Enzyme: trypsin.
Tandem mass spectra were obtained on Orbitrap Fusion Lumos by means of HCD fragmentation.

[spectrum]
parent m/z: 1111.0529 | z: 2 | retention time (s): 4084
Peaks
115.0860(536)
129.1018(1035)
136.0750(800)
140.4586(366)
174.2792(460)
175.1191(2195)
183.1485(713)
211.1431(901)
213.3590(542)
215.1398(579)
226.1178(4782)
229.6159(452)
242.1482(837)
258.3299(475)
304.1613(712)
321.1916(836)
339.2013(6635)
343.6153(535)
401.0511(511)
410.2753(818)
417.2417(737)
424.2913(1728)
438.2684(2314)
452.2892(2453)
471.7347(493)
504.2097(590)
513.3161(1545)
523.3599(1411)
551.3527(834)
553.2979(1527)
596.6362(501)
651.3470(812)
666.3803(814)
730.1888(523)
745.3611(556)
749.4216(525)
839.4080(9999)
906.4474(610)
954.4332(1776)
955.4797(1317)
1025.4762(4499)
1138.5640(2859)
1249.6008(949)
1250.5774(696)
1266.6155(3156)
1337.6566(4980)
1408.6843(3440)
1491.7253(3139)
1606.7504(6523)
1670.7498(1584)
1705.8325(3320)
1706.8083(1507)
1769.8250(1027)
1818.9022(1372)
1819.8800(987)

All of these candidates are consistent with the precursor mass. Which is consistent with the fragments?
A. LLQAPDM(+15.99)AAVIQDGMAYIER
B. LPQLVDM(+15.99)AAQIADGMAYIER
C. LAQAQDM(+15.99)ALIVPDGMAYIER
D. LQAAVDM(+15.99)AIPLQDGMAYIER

B (LPQLVDM(+15.99)AAQIADGMAYIER).

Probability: 99%
Annotation: imm Y 136.08 | y1 175.12 | a2 183.15 | b2 211.14 | internal PQ 226.12 | internal QL 242.15 | y2 304.16 | b3-H2O 321.19 | b3 339.20 | y3 417.24 | a4 424.29 | internal PQLV 438.27 | b4 452.29 | a5 523.36 | b5 551.35 | internal PQLVD 553.30 | y5 651.35 | b6 666.38 | b7-CH4SO 749.42 | y7 839.41 | y8 954.43 | b9 955.48 | y9 1025.48 | y10 1138.56 | y11-NH3 1249.60 | y11 1266.62 | y12 1337.66 | y13 1408.68 | y14-CH4SO 1491.73 | y15-CH4SO 1606.75 | y15 1670.75 | y16 1769.83 | y17-CH4SO 1818.90